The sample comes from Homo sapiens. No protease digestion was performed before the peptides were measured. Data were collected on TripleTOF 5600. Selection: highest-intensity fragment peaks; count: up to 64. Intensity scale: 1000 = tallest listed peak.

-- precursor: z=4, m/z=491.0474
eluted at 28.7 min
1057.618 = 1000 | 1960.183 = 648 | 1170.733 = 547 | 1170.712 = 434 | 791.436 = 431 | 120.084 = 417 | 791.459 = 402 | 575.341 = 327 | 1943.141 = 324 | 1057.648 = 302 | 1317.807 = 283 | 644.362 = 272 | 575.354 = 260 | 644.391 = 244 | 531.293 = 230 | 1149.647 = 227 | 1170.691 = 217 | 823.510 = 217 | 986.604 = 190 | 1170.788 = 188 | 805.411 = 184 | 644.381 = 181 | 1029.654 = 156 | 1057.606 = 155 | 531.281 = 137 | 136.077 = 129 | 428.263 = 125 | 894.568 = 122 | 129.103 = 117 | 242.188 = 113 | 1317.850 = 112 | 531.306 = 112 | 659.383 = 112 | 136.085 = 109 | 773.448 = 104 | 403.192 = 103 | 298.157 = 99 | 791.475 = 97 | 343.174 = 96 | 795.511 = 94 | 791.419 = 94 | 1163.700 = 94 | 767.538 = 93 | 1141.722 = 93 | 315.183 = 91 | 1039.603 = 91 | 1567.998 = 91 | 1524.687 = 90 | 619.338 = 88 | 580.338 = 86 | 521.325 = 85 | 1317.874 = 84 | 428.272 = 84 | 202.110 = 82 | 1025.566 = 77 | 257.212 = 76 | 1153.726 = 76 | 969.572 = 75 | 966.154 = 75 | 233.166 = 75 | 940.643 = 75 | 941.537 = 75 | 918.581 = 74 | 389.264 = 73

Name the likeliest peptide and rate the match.
1) KPKEKLVYAIFLKWPT (99%)

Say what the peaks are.
403.19: y3
531.29: y4
644.38: y5
791.44: y6
619.34: y10^2+
823.51: b7
986.60: b8
1057.65: b9
1170.73: b10
1317.81: b11
659.38: b11^2+
773.45: y6-H2O
969.57: b8-NH3
1039.60: b9-H2O
1153.73: b10-NH3
1029.65: a9
428.26: internal LKW
575.34: internal FLKW
136.08: imm Y